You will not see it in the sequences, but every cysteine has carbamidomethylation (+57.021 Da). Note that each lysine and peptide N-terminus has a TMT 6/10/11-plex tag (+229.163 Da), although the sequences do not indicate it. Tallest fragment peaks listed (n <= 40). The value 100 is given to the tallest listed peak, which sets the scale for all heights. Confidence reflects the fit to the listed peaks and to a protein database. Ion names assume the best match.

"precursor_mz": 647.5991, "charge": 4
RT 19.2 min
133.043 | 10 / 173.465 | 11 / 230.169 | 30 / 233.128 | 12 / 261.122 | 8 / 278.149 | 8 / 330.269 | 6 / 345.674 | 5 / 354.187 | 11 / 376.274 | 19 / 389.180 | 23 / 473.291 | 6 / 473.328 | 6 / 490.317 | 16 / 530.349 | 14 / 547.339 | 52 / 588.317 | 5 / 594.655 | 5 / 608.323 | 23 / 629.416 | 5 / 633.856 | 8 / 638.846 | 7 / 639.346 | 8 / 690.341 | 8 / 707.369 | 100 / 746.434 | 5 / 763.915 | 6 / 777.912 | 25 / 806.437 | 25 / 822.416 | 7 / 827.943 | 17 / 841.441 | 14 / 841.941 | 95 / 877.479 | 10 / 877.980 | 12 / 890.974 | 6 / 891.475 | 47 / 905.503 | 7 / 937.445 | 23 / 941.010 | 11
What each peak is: 376.274 y1 +K; 490.317 y2 +N; 547.339 y3 +G; 707.369 y4 +C; 354.187 y4^2+; 806.437 y5 +V; 905.503 y6 +V; 608.323 b3 +YTN; 822.416 b5 +VD; 937.445 b6 +D; 777.912 b9^2+ +KPY; 841.941 b10^2+ +Q; 891.475 b11^2+ +V; 941.010 b12^2+ +V; 473.291 y2-NH3; 690.341 y4-NH3; 345.674 y4-NH3^2+; 638.846 b7-H2O^2+; 639.346 b7-NH3^2+; 233.128 internal PY-CO; 261.122 internal PY; 389.180 internal PYQ; 588.317 internal DDK; 746.434 internal KPYQ; 133.043 Imm-C(cam); 230.169 tag ion
Rank 1: YTNVDDKPYQVVCGNK
ID confidence: high, 99%
Other candidates: none close
Modifications: only the fixed ones
Bonds covered: 10 of 15
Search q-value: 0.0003
Neutral mass: 2586.367 Da
Order taken from the database: Y1-N3, V4-D5, K7-Y9

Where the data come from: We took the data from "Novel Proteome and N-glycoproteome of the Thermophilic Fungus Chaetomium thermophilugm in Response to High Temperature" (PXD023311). organism=Thermochaetoides thermophila. Experimental condition: strain: CGMCC 3.17990; material: mycelium; medium: CCM medium; time: 3 days growth; temperature: 30, 50 and 55 °C mixed in one TMT set; fraction: 7. Digestion protease: trypsin. The mass spectrometer used was Q Exactive Plus, with HCD as the fragmentation method.